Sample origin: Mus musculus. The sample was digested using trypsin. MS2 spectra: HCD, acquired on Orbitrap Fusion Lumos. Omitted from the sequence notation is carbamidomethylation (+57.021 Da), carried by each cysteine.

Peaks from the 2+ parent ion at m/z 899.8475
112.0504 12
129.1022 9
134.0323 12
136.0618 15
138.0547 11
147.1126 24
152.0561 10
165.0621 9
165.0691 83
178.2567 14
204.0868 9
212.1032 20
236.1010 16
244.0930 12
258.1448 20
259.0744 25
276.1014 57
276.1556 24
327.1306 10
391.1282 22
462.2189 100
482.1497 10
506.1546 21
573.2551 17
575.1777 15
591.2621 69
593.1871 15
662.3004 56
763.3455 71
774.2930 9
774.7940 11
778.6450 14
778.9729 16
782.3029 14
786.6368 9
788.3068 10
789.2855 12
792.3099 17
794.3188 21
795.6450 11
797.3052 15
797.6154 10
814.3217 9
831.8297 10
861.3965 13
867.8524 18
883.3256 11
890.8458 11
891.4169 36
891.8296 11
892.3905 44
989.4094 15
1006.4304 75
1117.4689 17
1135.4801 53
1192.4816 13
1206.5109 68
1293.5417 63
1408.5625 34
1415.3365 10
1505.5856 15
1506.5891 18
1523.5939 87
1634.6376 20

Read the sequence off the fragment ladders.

The uncharged mass of the precursor at m/z 899.8475 (2+) is 1797.680 Da.

y ladder from the C-terminus, baseline water + proton = 19.018:
y1 147.1126: +128.0948 = K
y2 276.1556: +129.0430 = E
y? 462.2189: +186.0633 = possibly W, or A + D, or E + G
y? 591.2621: +129.0432 = E
y? 662.3004: +71.0383 = A
y? 763.3455: +101.0451 = T
y? 892.3905: +129.0450 = E
y? 1006.4304: +114.0399 = N
y? 1135.4801: +129.0497 = E
y? 1206.5109: +71.0308 = A
y? 1293.5417: +87.0308 = S
y? 1408.5625: +115.0208 = D
y? 1523.5939: +115.0314 = perhaps D
From the last y ion to the intact peptide (MH+): 275.09 = possibly M(+15.99) + Q

b series | from N-terminus | start H+ (1.007):
b2 276.1014: +275.0941 = possibly M(+15.99) + Q
b3 391.1282: +115.0268 = perhaps D
b4 506.1546: +115.0264 = D
b5 593.1871: +87.0325 = S

These singly charged ions give only part of the sequence: (275.0941 Da)(115.0268 Da)DSAENETAE(186.0633 Da)EK.

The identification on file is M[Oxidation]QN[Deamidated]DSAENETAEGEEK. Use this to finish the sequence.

The gap of 275.0941 is M[Oxidation]Q, calculated 275.094.
The gap of 115.0268 is N[Deamidated], calculated 115.027.
The gap of 186.0633 is GE, calculated 186.064.
Whole peptide: calculated 1797.685 Da, measured 1797.680.

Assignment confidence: very high, 99%
Marked peaks: y1-H2O 129.1022 | y1 147.1126 | b2-CH4SO 212.1032 | int(QN[Deamidated]) 244.0930 | y2-H2O 258.1448 | b2-NH3 259.0744 | b2 276.1014 | y2 276.1556 | b3-CH4SO 327.1306 | b3 391.1282 | y4 462.2189 | b4 506.1546 | y5-H2O 573.2551 | b5-H2O 575.1777 | y5 591.2621 | b5 593.1871 | y6 662.3004 | y7 763.3455 | parent-CH4SO(2+) 867.8524 | parent-H2O(2+) 890.8458 | y8 892.3905 | y9-NH3 989.4094 | y9 1006.4304 | y10-H2O 1117.4689 | y10 1135.4801 | y11 1206.5109 | y12 1293.5417 | y13 1408.5625 | y14-H2O 1505.5856 | y14-H2O M+1 1506.5891 | y14 1523.5939 | y15-NH3 1634.6376